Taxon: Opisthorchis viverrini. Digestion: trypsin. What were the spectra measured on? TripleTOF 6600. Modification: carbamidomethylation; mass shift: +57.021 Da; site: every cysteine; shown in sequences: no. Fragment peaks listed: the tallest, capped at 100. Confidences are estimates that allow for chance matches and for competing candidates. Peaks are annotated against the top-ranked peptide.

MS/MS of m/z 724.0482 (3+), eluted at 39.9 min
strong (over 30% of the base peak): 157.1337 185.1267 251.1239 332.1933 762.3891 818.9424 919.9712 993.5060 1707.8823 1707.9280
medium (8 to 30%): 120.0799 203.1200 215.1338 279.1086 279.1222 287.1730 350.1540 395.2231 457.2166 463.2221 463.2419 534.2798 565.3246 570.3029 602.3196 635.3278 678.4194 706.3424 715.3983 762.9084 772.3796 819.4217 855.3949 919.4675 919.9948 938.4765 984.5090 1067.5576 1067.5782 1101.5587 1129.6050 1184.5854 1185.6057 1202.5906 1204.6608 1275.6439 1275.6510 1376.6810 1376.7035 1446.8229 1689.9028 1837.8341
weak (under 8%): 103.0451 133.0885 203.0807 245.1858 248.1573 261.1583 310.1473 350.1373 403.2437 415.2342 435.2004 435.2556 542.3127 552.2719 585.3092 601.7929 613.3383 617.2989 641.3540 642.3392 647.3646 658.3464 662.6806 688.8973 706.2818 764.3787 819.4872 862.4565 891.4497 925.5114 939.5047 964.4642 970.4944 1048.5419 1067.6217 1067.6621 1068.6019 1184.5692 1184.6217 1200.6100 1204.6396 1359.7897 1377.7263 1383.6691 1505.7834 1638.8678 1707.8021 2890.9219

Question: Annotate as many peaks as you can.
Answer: 120.0799 -> imm. F | 157.1337 -> a2 | 185.1267 -> b2 | 203.0807 -> int(MA) | 248.1573 -> y2 | 261.1583 -> int(IF) | 279.1086 -> int(FM) | 310.1473 -> int(TAH) | 332.1933 -> b3 | 350.1540 -> int(FMA) | 395.2231 -> y3 | 435.2004 -> int(AHPE) | 457.2166 -> int(FTAH) | 463.2419 -> b4 | 534.2798 -> b5 | 552.2719 -> b10^2 | 565.3246 -> y5 | 647.3646 -> b6 | 662.6806 -> y17^3 | 678.4194 -> y6 | 762.3891 -> y13^2 | 818.9424 -> y14^2 | 919.9712 -> y16^2 | 970.4944 -> y8 | 984.5090 -> y17-H2O^2 | 993.5060 -> y17^2 | 1067.5782 -> y9 | 1200.6100 -> b11 | 1204.6396 -> y10 | 1275.6510 -> y11 | 1376.7035 -> y12 | 1377.7263 -> y12 iso1 | 1505.7834 -> y13-H2O | 1689.9028 -> y15-H2O | 1707.9280 -> y15

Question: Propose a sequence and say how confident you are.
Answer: AIFMALFTAHPEYIGLFTK 0.99